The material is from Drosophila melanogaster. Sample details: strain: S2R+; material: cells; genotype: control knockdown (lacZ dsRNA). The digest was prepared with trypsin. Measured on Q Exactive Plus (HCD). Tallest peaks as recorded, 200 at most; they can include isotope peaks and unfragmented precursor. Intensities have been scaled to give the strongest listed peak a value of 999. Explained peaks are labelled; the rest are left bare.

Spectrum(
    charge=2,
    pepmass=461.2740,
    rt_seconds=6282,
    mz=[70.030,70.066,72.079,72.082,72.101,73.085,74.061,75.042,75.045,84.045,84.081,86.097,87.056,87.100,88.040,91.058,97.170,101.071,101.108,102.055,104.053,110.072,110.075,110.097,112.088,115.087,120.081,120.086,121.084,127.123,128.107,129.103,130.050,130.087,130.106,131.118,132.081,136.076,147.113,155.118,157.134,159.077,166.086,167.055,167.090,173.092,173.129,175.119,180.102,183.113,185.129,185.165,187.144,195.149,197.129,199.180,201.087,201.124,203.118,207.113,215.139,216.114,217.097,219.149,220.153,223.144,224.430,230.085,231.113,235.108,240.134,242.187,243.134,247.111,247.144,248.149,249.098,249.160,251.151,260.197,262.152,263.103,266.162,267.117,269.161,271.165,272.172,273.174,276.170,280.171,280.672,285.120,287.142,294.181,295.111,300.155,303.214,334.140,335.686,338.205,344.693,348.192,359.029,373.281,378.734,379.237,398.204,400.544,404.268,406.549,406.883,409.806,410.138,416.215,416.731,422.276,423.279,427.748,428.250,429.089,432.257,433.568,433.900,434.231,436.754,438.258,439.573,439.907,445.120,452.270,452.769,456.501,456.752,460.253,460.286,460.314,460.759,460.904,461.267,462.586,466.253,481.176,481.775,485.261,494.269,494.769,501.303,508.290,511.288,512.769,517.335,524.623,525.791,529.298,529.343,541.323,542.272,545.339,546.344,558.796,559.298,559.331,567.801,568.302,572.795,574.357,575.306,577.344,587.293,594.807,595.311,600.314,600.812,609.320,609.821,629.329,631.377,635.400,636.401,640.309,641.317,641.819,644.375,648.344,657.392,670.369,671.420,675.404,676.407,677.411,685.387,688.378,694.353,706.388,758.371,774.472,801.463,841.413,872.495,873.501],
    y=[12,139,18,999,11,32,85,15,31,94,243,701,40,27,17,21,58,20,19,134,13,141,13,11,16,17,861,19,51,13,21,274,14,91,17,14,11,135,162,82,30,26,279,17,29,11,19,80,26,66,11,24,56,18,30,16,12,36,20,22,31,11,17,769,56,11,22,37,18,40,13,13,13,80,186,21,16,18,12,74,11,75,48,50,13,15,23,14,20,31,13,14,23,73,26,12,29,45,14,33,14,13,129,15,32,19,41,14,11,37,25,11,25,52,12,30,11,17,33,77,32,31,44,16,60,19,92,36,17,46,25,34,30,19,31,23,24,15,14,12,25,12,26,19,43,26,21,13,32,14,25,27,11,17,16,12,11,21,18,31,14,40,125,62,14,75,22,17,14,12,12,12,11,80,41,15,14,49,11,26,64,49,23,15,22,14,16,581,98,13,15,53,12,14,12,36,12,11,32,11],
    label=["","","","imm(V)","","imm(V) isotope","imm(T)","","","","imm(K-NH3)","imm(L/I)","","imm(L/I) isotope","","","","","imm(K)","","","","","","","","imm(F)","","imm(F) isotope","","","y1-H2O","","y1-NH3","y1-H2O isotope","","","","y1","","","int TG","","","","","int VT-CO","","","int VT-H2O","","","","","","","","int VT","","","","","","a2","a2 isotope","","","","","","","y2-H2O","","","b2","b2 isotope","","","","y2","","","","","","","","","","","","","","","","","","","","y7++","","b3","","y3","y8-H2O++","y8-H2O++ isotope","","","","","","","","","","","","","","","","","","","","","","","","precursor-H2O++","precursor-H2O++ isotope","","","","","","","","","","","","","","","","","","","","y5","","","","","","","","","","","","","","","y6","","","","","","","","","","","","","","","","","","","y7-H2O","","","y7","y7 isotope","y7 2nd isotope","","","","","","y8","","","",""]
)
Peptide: FVTGGSLLK
ID confidence: 99%
Modifications: none
Precursor mass error: +0.4 ppm
Intensity explained: 53%
Bond coverage: 7 of 8
Observed mass: 920.533 Da